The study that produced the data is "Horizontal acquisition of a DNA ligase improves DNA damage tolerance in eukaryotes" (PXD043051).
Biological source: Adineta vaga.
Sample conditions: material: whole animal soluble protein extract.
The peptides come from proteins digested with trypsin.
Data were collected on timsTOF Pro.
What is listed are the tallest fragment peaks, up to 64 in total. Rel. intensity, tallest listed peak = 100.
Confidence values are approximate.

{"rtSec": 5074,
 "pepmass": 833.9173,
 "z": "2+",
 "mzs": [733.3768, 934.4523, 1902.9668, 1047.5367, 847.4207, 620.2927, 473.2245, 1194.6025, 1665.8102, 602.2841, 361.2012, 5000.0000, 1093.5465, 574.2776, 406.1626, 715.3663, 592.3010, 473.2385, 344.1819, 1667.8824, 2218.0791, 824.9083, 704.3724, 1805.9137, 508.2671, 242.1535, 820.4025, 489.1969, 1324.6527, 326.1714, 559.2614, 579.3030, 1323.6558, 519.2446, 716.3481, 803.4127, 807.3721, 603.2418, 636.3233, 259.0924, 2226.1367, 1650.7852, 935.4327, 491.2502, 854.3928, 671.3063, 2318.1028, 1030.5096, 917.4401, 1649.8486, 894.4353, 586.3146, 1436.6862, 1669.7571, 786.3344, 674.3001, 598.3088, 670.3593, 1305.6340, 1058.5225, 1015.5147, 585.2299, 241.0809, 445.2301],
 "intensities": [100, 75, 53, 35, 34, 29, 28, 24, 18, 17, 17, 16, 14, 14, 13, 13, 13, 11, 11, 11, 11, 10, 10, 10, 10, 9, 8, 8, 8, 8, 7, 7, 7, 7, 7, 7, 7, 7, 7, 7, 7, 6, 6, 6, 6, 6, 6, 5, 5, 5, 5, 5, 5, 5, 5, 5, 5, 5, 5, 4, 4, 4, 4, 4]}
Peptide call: TLEEFISNPGAFWR (confident, 99%)
Modified residues: none; Formula: C78H111N19O22; Monoisotopic mass: 1665.8151 Da; Precursor mass error: +3.0 ppm; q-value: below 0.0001; Protein: Mitochondrial enolase superfamily member 1 (XAT740_LOCUS46027, A0A815ZPY9); Location: 83-96; Neutral mass: 1665.820 Da
Labelled peaks: {"361.2012": "y2", "508.2671": "y3", "579.3030": "y4", "636.3233": "y5", "847.4207": "y7", "1047.5367": "y9", "1194.6025": "y10", "1323.6558": "y11", "344.1819": "b3", "473.2245": "b4", "620.2927": "b5", "733.3768": "b6", "820.4025": "b7", "934.4523": "b8", "716.3481": "y6-NH3", "1030.5096": "y9-NH3", "1305.6340": "y11-H2O", "326.1714": "b3-H2O", "602.2841": "b5-H2O", "715.3663": "b6-H2O", "445.2301": "a4", "592.3010": "a5", "824.9083": "precursor-H2O^2+", "241.0809": "internal EE-H2O", "259.0924": "internal EE", "406.1626": "internal EEF", "519.2446": "internal LEEF", "1324.6527": "y11 13C"}